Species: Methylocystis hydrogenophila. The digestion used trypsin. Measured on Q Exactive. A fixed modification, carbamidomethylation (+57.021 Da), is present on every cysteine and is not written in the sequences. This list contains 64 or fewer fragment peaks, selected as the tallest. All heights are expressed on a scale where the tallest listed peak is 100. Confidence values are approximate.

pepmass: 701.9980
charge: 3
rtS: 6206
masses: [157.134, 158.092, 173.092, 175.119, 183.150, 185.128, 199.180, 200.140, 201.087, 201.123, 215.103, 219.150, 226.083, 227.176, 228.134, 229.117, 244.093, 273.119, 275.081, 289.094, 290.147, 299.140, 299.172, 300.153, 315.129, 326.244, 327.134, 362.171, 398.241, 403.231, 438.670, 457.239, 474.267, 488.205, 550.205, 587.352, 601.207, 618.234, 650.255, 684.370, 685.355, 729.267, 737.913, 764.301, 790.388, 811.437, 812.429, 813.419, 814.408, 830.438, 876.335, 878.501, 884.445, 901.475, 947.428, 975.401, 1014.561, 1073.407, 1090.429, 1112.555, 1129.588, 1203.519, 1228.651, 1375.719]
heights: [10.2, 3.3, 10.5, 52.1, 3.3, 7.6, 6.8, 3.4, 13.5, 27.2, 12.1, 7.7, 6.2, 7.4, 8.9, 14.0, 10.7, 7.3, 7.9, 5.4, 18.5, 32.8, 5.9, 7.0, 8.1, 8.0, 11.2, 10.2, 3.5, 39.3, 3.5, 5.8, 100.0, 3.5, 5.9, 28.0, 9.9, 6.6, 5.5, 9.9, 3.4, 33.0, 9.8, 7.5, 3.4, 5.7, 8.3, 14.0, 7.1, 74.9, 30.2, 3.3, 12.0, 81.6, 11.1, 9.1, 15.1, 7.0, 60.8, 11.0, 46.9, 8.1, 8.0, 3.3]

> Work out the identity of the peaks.
157.134: internal IA-28 | 158.092: y1-17 | 173.092: internal AE-28 | 175.119: y1 | 185.128: internal IA | 200.140: internal NL-28 | 201.087: internal AE | 201.123: internal DI-28 | 215.103: internal VD | 226.083: internal EN-18 | 228.134: internal NL | 229.117: internal DI | 244.093: internal EN | 273.119: y2-17 | 275.081: internal GGC | 289.094: internal CQ | 290.147: y2 | 299.140: a2 | 299.172: internal NLA | 315.129: internal AEN | 327.134: b2 | 362.171: internal FVD | 403.231: y3 | 457.239: y4-17 | 474.267: y4 | 587.352: y5 | 601.207: b5 | 684.370: y6-17 | 729.267: b6 | 812.429: y7-18 | 813.419: y7-17 | 830.438: y7 | 876.335: b7 | 884.445: y8-17 | 901.475: y8 | 975.401: b8 | 1014.561: y9 | 1073.407: b9-17 | 1090.429: b9 | 1112.555: y10-17 | 1129.588: y10 | 1203.519: b10 | 1228.651: y11 | 1375.719: y12

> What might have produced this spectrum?
- YYGGCQFVDIAENLAIDR (0.99)